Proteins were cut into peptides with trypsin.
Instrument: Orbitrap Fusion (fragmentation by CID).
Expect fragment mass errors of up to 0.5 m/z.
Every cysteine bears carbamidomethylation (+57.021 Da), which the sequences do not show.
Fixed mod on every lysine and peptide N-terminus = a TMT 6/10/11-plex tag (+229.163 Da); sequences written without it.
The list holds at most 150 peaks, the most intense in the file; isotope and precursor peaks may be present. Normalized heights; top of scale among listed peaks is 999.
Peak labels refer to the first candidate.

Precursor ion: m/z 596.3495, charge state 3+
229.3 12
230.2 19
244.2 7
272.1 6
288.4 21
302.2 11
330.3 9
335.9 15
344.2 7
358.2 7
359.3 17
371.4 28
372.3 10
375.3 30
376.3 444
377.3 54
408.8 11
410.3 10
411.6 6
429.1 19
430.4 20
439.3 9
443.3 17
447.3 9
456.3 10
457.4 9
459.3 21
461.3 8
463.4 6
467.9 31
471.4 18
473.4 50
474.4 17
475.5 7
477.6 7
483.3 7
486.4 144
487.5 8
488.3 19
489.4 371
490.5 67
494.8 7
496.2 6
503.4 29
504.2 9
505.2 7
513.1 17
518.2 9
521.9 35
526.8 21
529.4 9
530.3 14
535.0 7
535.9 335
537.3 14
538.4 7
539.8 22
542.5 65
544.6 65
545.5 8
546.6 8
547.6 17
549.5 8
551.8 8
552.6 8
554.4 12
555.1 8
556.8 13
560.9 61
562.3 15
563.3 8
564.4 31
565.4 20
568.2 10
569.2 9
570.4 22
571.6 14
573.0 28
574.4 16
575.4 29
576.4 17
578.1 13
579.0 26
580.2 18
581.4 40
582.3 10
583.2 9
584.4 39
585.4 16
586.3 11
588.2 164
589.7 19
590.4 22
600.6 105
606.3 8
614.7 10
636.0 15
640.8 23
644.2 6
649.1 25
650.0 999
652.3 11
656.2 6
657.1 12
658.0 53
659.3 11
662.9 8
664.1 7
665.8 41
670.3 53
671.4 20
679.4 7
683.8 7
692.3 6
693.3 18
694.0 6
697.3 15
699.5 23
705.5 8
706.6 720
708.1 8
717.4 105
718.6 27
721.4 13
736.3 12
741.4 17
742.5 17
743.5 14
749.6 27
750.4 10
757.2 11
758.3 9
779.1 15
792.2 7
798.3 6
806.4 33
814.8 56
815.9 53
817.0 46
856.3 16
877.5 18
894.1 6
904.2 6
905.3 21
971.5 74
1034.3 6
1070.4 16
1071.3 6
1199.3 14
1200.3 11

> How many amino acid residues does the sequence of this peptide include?
Number of residues: 13.

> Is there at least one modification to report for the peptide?
No, none.

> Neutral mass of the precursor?
Using (m/z − 1.00728) × 3, the mass is 1786.027 Da.

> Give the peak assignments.
376.3	y1 +K
489.4	y2 +L
588.2	y3 +V
717.4	y4 +E
542.5	b4
670.3	b5 +Q
371.4	b6 2+ +A
971.5	b8 +DD
486.4	b8 2+
535.9	b9 2+ +V
600.6	b10 2+ +E
650.0	b11 2+ +V
706.6	b12 2+ +L
570.4	y3-H2O
377.3	y1 isotope
490.5	y2 isotope
671.4	b5 isotope
718.6	y4 isotope

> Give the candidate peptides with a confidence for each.
1. AAAVQADDVEVLK, 99%

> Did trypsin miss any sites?
None.